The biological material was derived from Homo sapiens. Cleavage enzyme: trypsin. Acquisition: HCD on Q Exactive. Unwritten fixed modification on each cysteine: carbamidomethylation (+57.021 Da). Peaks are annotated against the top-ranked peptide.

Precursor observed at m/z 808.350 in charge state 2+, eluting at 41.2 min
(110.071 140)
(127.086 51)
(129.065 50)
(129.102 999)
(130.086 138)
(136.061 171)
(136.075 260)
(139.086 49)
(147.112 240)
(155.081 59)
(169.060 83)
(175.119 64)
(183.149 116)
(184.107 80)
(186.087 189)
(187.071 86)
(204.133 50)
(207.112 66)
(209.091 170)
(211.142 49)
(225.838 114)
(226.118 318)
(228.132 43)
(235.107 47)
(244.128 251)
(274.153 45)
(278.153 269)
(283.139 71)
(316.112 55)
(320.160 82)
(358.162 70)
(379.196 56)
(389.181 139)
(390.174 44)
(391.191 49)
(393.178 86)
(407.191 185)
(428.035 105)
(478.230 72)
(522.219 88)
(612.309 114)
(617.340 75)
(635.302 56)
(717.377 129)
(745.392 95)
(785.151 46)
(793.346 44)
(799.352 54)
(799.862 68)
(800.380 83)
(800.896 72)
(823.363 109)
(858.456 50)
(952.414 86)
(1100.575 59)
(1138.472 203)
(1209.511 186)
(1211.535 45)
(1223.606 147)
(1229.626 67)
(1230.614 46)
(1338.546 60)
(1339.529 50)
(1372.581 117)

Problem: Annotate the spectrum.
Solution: 147.112 = y1 +K, 278.153 = y2 +M, 393.178 = y3 +D, 522.219 = y4 +E, 635.302 = y5 +I, 823.363 = y7 +GM, 952.414 = y8 +E, 1138.472 = y10 +GE, 1209.511 = y11 +A, 1372.581 = y12 +Y, 244.128 = b2 +DK, 407.191 = b3 +Y, 478.230 = b4 +A, 1338.546 = b12, 129.102 = y1-H2O, 130.086 = y1-NH3, 226.118 = b2-H2O, 389.181 = b3-H2O, 379.196 = a3, 799.352 = prec-H2O 2+, 129.065 = AG internal, 169.060 = GE-H2O internal, 187.071 = GE internal, 207.112 = YA-CO internal, 235.107 = YA internal, 316.112 = GEE internal, 358.162 = IED internal, 136.075 = imm(Y)

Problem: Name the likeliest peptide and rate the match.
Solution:
1. DKYAGEEGMIEDMK	0.99